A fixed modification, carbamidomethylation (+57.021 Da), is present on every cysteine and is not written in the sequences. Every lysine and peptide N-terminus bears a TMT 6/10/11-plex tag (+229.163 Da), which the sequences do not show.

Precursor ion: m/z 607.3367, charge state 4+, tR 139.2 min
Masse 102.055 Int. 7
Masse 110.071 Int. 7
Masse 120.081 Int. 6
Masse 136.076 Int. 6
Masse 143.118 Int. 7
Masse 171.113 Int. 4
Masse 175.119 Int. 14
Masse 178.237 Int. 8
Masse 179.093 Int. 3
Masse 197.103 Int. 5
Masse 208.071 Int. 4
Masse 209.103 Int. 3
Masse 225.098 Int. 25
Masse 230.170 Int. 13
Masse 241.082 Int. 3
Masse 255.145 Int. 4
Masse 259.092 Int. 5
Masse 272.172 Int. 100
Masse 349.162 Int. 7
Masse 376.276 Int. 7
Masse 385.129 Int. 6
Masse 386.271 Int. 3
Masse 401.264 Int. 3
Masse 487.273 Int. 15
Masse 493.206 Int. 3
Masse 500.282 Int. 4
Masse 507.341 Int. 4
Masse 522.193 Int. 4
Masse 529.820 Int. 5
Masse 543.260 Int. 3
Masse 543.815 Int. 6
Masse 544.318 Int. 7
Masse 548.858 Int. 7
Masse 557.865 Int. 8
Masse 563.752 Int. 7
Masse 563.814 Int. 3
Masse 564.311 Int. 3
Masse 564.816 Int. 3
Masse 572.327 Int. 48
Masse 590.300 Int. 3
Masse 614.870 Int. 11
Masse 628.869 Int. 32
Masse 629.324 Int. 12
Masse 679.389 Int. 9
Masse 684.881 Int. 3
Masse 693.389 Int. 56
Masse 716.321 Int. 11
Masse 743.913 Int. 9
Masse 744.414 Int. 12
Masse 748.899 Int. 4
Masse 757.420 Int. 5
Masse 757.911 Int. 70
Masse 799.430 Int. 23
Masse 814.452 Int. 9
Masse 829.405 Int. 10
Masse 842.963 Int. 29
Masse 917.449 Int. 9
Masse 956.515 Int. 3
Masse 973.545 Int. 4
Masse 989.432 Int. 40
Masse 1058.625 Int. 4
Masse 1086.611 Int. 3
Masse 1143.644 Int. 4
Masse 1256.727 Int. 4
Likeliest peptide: RPFTQNLGLEELGIELDPR (prob. 99%)
PTMs: only the fixed ones | Elemental formula: C105[13C]4H177N28[15N]O33 | Monoisotopic mass: 2425.3168 Da | Precursor mass error: +0.4 ppm | Bonds covered: 13 of 18 | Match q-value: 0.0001 | Protein match: Dihydrolipoyl dehydrogenase (DLD, A0ABI7X6D9) | Location: 316-334 | Organism: Felis catus | Precursor neutral mass: 2425.318 Da
What each peak is:
y2: 272.172
b11^2: 757.911
b10^2: 693.389
b8^2: 572.327
b9^2: 628.869
b13^2: 842.963
y7: 799.430
b6^2: 487.273
y1: 175.119
tag ion: 230.170
y5: 629.324
b12^2: 814.452
immonium E: 102.055
internal-LG-CO: 143.118
b7^2 13C: 544.318
immonium F: 120.081
b7^2: 543.815
internal-EE: 259.092
b11-H2O^2: 748.899
internal-LG: 171.113
b8: 1143.644
y2-NH3: 255.145
y4: 500.282
b6: 973.545
b9: 1256.727
b1: 386.271
b8-NH3^2 13C2: 564.816
b8-NH3^2: 563.814
b8-NH3^2 13C: 564.311
b6-NH3: 956.515
b10-NH3^2: 684.881
internal-EE-H2O: 241.082

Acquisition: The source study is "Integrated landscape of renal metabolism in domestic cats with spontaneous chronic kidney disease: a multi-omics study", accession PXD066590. The sample derives from Felis catus. Proteins were proteolysed with trypsin. Spectra were acquired on Orbitrap Fusion Lumos.